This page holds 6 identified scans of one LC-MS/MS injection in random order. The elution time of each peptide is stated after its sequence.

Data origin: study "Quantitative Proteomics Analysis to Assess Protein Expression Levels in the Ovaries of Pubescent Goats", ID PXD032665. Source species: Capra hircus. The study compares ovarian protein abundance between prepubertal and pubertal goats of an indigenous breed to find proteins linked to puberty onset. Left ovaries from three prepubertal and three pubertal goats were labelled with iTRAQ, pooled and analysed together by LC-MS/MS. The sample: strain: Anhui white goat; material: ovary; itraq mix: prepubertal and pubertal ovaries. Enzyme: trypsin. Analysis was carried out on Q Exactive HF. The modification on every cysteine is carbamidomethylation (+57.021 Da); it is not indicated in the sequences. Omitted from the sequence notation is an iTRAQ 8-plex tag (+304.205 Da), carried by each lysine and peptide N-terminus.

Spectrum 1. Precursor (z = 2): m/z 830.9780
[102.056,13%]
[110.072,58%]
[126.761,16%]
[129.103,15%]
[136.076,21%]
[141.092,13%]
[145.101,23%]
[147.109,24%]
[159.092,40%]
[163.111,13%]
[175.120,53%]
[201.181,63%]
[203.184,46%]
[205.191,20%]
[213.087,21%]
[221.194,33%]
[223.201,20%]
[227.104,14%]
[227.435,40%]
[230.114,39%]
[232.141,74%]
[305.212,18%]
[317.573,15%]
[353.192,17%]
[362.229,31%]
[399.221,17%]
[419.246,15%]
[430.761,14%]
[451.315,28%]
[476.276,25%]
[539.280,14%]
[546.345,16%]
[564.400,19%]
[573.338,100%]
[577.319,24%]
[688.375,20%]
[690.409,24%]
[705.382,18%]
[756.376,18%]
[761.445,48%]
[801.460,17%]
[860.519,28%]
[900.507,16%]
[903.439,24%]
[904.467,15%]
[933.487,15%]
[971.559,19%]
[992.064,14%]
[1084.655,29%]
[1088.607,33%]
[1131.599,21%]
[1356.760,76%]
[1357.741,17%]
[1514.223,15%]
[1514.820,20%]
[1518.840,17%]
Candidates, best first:
1. GNTLAVLDVLEGR (confidence 99%)
Fragment annotation:
102.056	immonium E
175.120	y1
232.141	y2
305.212	cleaved tag
362.229	b1
476.276	b2
573.338	y5
577.319	b3
688.375	y6
690.409	b4
761.445	b5
801.460	y7
860.519	b6
900.507	y8
971.559	y9
1084.655	y10
1088.607	b8
Eluted at 56.5 min

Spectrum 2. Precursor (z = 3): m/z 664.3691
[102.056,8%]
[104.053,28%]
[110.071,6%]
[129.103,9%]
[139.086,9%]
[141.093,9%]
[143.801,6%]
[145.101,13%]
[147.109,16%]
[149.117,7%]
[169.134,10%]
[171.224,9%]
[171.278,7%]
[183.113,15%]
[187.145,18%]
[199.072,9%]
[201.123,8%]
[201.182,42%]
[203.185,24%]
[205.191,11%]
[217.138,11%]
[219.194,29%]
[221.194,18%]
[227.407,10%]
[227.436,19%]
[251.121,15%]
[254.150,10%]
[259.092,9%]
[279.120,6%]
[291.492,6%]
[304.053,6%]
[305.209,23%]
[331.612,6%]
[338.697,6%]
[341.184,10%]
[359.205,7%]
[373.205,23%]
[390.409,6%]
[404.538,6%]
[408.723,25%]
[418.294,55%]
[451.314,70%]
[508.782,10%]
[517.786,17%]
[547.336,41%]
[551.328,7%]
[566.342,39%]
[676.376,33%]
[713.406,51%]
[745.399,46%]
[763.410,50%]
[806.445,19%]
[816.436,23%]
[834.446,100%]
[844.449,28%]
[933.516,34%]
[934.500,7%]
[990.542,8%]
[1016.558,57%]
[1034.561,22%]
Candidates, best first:
1. LEESAVTIMFDK (confidence 99%)
Fragment annotation:
102.056	immonium E
104.053	immonium M
183.113	int VT-H2O
201.123	int VT
259.092	int EE
305.209	cleaved tag
418.294	b1
451.314	y1
547.336	b2
566.342	y2
676.376	b3
713.406	y3
745.399	b4-H2O
763.410	b4
816.436	b5-H2O
834.446	b5
844.449	y4
933.516	b6
1016.558	b7-H2O
1034.561	b7
Eluted at 55.4 min

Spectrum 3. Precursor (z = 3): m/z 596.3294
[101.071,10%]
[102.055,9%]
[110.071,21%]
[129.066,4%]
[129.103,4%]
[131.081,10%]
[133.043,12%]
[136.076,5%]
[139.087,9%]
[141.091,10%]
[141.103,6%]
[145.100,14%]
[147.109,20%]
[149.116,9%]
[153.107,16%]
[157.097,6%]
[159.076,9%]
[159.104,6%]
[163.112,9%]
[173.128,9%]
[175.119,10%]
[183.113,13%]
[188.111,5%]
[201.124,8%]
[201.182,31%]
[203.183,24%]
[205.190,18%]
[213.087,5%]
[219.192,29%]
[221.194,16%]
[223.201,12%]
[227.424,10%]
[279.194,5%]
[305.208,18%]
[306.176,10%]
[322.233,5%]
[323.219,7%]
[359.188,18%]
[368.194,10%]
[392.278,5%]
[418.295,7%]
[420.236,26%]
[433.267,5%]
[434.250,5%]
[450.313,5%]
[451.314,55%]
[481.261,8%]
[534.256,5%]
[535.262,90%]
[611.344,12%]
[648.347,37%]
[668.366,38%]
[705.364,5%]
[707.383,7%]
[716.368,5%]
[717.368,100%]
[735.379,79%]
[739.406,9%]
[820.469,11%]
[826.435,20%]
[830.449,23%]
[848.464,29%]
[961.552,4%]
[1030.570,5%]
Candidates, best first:
1. DDISILSAGCK (confidence 99%)
Fragment annotation:
101.071	int AG-CO
129.066	int AG
131.081	int SA-CO
133.043	immonium C(cam)
159.076	int SA
306.176	y2++
420.236	b1
451.314	y1
535.262	b2
611.344	y2
648.347	b3
668.366	y3
707.383	a4
717.368	b4-H2O
735.379	b4
739.406	y4
820.469	a5
826.435	y5
830.449	b5-H2O
848.464	b5
961.552	b6
1030.570	b7-H2O
Eluted at 40.7 min

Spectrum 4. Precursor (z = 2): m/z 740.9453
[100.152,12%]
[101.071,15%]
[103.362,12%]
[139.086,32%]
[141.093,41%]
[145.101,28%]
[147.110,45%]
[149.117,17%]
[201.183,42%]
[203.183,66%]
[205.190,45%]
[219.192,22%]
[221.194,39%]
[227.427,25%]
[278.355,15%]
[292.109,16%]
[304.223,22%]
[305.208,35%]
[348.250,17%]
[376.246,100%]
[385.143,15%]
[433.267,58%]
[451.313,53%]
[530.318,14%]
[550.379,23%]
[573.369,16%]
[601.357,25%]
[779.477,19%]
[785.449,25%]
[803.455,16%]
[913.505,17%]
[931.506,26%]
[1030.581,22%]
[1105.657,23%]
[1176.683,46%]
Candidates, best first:
1. AGPATTQVK (confidence 99%)
Fragment annotation:
101.071	immonium Q
305.208	cleaved tag
348.250	a1
376.246	b1
433.267	b2
451.313	y1
530.318	b3
550.379	y2
601.357	b4
779.477	y4
785.449	b6-H2O
803.455	b6
913.505	b7-H2O
931.506	b7
1030.581	b8
1105.657	y8
Eluted at 24.8 min

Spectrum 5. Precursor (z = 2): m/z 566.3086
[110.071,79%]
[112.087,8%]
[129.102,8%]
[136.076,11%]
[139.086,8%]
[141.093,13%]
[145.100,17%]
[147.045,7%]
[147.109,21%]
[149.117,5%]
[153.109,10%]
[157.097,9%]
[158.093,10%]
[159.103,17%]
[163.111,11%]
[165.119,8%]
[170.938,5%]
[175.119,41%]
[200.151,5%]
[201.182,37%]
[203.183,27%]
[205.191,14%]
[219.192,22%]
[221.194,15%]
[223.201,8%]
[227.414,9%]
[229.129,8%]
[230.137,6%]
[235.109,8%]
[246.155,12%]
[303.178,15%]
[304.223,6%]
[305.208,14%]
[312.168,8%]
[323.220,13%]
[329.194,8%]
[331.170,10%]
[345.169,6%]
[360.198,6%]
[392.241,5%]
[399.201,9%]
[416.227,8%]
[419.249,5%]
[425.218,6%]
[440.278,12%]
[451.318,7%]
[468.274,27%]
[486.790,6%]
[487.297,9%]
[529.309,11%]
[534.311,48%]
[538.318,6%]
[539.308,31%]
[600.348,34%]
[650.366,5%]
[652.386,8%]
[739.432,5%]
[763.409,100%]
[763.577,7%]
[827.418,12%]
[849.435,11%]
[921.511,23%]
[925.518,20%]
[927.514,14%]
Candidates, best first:
1. YAISM(ox)AR (confidence 98%)
Fragment annotation:
112.087	immonium R-NH3
136.076	immonium Y
158.093	y1-NH3
175.119	y1
229.129	y2-NH3
246.155	y2
329.194	y3-CH4SO
416.227	y4-CH4SO
440.278	a1
468.274	b1
529.309	y5-CH4SO
534.311	p-CH4SO++
539.308	b2
600.348	y6-CH4SO
652.386	b3
739.432	b4
Eluted at 26.7 min

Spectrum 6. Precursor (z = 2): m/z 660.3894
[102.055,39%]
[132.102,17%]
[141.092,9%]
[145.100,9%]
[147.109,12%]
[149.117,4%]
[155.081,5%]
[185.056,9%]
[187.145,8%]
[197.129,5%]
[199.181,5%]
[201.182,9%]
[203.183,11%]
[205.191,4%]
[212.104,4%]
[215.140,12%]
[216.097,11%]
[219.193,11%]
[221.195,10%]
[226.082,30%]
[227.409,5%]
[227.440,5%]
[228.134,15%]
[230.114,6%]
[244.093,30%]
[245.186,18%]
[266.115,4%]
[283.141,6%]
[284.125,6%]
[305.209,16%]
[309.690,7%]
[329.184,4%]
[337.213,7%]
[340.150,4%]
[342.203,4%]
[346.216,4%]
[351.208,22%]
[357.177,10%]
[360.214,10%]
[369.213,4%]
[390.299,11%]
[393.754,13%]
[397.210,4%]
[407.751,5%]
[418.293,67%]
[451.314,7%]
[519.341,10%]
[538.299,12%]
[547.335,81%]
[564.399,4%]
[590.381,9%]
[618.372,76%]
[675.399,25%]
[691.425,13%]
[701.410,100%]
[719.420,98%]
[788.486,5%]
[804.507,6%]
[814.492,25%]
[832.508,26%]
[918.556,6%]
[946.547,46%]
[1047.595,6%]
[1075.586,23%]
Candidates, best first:
1. LEATINELI (confidence 99%)
Fragment annotation:
102.055	immonium E
132.102	y1
187.145	int TI-CO
197.129	int TI-H2O
215.140	int TI
216.097	int NE-CO
226.082	int NE-H2O
228.134	int IN
244.093	int NE
245.186	y2
305.209	cleaved tag
357.177	int INE
390.299	a1
418.293	b1
519.341	a2
547.335	b2
590.381	a3
618.372	b3
691.425	a4
701.410	b4-H2O
719.420	b4
804.507	a5
814.492	b5-H2O
832.508	b5
918.556	a6
946.547	b6
1047.595	a7
1075.586	b7
Eluted at 59.8 min